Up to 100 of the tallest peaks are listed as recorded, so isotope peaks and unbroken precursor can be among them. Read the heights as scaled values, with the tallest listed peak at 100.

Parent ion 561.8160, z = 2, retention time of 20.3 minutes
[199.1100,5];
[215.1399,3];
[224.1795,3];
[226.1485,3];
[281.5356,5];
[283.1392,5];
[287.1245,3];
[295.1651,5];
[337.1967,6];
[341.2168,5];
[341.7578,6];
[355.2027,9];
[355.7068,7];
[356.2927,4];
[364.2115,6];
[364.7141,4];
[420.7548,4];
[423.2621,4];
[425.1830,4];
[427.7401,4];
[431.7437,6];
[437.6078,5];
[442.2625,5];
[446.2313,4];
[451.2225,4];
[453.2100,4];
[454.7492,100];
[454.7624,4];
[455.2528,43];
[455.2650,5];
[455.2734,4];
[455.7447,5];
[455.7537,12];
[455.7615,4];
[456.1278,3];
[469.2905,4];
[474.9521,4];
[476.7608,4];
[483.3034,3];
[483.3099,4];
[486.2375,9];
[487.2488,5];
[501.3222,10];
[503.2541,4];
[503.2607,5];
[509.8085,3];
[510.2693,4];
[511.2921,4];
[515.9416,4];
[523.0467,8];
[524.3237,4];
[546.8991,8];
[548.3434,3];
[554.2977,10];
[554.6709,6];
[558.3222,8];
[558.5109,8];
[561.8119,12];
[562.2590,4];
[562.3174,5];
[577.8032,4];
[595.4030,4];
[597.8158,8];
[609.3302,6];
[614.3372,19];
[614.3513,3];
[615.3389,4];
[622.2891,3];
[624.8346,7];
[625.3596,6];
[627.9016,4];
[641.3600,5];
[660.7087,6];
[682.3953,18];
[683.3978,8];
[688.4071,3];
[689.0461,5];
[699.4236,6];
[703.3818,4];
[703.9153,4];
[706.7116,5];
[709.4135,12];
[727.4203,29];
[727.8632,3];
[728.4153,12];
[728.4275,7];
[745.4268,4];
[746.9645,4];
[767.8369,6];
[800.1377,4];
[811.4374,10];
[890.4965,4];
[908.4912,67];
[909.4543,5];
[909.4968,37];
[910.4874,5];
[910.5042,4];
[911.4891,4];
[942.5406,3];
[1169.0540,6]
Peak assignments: {"295.1651": "y2", "423.2621": "y3", "554.2977": "y4", "682.3953": "y5", "811.4374": "y6", "908.4912": "y7", "454.7492": "y7++", "511.2921": "y8++", "215.1399": "b2", "446.2313": "y7-NH3++", "561.8119": "precursor++", "486.2375": "PEKM internal", "501.3222": "KMKL internal", "614.3372": "PEKMK internal", "727.4203": "PEKMKL internal", "455.2528": "y7++ M+1", "562.3174": "precursor++ M+1", "615.3389": "PEKMK internal M+1", "683.3978": "y5 M+1", "728.4275": "PEKMKL internal M+1", "909.4968": "y7 M+1", "910.5042": "y7 M+2"}
Peptide: TIPEKMKLY 0.99
Mods: none
Formula: C52H87N11O14S
Matched intensity: 51%
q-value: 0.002
Protein's organism: Mus musculus
Neutral mass: 1121.617 Da

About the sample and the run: Taxon: Mus musculus. Recorded for this sample: material: liver; extract: endogenous peptide extract. A protease was not used on the sample before the peptides were measured. Instrument for these spectra: timsTOF HT.